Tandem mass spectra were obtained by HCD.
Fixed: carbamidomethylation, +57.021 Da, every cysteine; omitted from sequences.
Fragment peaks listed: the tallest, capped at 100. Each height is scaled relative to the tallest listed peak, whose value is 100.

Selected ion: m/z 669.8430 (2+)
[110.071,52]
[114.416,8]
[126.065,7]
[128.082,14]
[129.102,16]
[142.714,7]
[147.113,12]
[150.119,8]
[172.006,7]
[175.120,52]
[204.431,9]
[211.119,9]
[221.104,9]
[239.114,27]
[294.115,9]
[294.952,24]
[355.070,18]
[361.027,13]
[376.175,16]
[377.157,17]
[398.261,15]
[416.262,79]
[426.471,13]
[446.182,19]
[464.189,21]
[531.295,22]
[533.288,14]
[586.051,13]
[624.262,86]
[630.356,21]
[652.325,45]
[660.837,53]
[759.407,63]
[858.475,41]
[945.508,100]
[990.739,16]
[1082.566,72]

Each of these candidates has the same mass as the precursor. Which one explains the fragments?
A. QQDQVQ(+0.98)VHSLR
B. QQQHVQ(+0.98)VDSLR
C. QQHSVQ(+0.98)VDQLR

QQHSVQ(+0.98)VDQLR, labeled C. b and y ions that find a matching peak: 2 for A, 2 for B and 8 for C.

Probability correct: 99%
Ions assigned:
- 175.120: y1
- 416.262: y3
- 531.295: y4
- 630.356: y5
- 759.407: y6
- 858.475: y7
- 945.508: y8
- 1082.566: y9
- 239.114: b2-H2O
- 376.175: b3-H2O
- 377.157: b3-NH3
- 464.189: b4-NH3
- 660.837: parent-H2O²⁺
- 110.071: immonium H